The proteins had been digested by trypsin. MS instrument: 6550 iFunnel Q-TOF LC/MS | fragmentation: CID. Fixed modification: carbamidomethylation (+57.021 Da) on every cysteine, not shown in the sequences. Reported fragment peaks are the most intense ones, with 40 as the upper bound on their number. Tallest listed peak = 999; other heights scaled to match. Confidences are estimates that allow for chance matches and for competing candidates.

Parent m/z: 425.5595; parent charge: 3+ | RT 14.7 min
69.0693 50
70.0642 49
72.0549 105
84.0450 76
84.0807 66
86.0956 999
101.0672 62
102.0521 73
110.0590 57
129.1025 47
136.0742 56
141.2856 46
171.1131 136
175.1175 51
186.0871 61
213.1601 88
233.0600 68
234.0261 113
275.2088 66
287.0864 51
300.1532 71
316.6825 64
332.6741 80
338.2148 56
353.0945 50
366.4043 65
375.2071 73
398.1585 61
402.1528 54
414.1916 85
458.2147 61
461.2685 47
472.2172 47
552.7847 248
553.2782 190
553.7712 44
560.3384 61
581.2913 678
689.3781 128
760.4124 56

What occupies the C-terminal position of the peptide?
Lysine, symbol K.

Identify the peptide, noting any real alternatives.
1. IGGASEAEVGEKK: 0.99

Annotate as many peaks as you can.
{"immonium L/I": 86.0956, "y12++": 581.2913, "y11++": 552.7847, "b2+": 171.1131, "y6+": 689.3781, "immonium E-H2O": 84.0450, "internal AEV": 300.1532, "immonium K-NH3": 84.0807, "y2+": 275.2088, "y5+": 560.3384, "internal GGA": 186.0871, "y7+": 760.4124, "y1-H2O+": 129.1025, "y4+": 461.2685}

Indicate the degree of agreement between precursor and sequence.
The deviation from the calculated m/z of 425.5577 is +4.1 ppm.

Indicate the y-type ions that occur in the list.
y2, y4, y5, y6, y7, y11 and y12.